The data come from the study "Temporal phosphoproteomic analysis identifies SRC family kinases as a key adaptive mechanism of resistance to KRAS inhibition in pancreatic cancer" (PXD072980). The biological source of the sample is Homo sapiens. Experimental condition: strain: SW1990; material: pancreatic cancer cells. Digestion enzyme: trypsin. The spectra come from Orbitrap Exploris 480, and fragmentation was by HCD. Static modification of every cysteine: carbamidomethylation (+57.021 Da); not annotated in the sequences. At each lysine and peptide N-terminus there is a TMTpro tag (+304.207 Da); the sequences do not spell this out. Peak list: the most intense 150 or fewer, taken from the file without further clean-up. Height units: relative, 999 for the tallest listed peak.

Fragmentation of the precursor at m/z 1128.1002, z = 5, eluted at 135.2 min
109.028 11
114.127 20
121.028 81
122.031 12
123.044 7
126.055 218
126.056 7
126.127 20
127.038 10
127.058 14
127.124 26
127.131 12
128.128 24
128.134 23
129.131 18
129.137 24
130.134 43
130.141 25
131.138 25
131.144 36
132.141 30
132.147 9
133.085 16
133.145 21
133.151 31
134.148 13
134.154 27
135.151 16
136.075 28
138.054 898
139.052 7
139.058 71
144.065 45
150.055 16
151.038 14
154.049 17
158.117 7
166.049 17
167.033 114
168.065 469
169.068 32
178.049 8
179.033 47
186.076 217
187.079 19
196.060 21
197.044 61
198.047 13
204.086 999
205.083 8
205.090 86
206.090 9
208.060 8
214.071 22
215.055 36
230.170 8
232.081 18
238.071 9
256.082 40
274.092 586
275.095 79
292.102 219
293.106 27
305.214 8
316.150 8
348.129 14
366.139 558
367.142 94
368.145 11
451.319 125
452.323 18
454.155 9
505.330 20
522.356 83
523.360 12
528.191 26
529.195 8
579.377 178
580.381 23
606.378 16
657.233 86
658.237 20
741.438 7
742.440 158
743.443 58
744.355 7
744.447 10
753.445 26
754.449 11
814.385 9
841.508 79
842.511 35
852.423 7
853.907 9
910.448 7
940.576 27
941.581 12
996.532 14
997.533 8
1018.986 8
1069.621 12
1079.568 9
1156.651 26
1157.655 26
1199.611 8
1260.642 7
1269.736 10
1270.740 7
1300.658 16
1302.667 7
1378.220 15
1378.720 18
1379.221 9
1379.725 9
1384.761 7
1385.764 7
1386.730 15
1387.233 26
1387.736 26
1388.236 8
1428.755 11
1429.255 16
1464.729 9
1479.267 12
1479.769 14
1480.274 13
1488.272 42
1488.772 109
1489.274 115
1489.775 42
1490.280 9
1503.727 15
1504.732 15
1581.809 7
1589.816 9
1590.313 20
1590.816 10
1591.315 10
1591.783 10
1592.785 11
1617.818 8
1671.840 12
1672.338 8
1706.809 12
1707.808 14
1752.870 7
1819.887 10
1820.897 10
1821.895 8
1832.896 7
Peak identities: y1 +K = 451.319; y2 +A = 522.356; y3 +G = 579.377; y4 +Y = 742.440; y5 +V = 841.508; y6 +V = 940.576; y7 +E = 1069.621; y8 +S = 1156.651; b2 +SI = 505.330; b3 +T = 606.378; b4 +F = 753.445; b6 +NE = 996.532; b10 = 1503.727; HexNAc fragment oxonium = 138.054; HexNAc fragment oxonium = 144.065; HexNAc-2H2O oxonium = 168.065; HexNAc-H2O oxonium = 186.076; HexNAc oxonium = 204.086; HexHexNAc oxonium = 366.139; Hex2HexNAc oxonium = 528.191; Y0++ = 1386.730; Y1++ = 1488.272; internal DIS = 316.150; Imm-Y = 136.075; whole tag = 305.214; reporter = 126.127; reporter = 127.124; reporter = 127.131; reporter = 128.128; reporter = 128.134; reporter = 129.131; reporter = 129.137; reporter = 130.134; reporter = 130.141; reporter = 131.138; reporter = 131.144; reporter = 132.141; reporter = 132.147; reporter = 133.145; reporter = 133.151; reporter = 134.148; reporter = 134.154; reporter = 135.151; HexNAc fragment oxonium isotope = 139.058; HexNAc-2H2O oxonium isotope = 169.068; HexNAc-H2O oxonium isotope = 187.079; HexNAc oxonium isotope = 205.090; HexNAc oxonium 2nd isotope = 206.090; HexHexNAc oxonium isotope = 367.142; HexHexNAc oxonium 2nd isotope = 368.145; y1 isotope = 452.323; y2 isotope = 523.360; Hex2HexNAc oxonium isotope = 529.195; y3 isotope = 580.381; y4 isotope = 743.443; y4 2nd isotope = 744.447; b4 isotope = 754.449; y5 isotope = 842.511; y6 isotope = 941.581; b6 isotope = 997.533; y8 isotope = 1157.655; Y0++ isotope = 1387.233; Y0++ 2nd isotope = 1387.736; Y0++ 3rd isotope = 1388.236; Y1++ isotope = 1488.772; Y1++ 2nd isotope = 1489.274; Y1++ 3rd isotope = 1489.775; b10 isotope = 1504.732
Candidates, best first: {"SITFNETYQDISEVVYGAK carrying about 2864 Da of N-glycan of unsettled composition": "very likely, 90%"}